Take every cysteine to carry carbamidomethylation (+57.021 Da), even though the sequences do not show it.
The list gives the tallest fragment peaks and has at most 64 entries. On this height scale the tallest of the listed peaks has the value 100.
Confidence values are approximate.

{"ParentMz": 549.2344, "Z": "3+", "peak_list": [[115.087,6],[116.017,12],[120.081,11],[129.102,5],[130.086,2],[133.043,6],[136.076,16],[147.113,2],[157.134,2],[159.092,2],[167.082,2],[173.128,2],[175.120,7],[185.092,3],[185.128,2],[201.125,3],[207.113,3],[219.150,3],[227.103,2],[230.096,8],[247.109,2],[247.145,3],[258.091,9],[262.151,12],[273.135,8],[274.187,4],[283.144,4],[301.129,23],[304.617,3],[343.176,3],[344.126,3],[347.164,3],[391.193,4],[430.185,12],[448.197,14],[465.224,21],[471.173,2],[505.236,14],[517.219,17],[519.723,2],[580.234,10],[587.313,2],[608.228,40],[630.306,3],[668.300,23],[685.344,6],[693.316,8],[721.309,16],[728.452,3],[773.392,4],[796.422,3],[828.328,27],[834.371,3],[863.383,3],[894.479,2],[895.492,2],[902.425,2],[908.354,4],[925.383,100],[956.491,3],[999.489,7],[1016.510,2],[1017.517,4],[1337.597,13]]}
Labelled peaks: {"y1+ +R": 175.120, "y2+ +S": 262.151, "y3+ +E": 391.193, "y4+ +N": 505.236, "y5+ +Y": 668.300, "y6+ +C": 828.328, "y7+ +P": 925.383, "b2+ +HY": 301.129, "b3+ +F": 448.197, "b4+ +C": 608.228, "b4++": 304.617, "b5+ +I": 721.309, "y7-NH3+": 908.354, "b3-H2O+": 430.185, "a2+": 273.135, "a4+": 580.234, "a5+": 693.316, "internal PC-CO": 230.096, "internal PC": 258.091, "F immonium": 120.081, "C(cam) immonium": 133.043, "Y immonium": 136.076}
Ranked matches:
- HYFCIPCYNESR [very high]
PTMs: only the fixed ones
Chemical formula: C72H100N20O21S2
Theoretical neutral mass: 1644.6813 Da
Precursor mass error: +0.0 ppm
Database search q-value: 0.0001
Measured neutral mass: 1644.681 Da

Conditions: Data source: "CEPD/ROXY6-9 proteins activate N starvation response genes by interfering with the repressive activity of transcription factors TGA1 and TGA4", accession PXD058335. This sample is of Arabidopsis thaliana origin. Recorded for this sample: strain: Col-0; material: root; treatment: biotin 150 µM, 1 h; extract: streptavidin pull-down of biotinylated proteins. Proteins were proteolysed with trypsin. Instrument for these spectra: Q Exactive HF. Charge deconvolution was applied to those fragments whose charge was readable.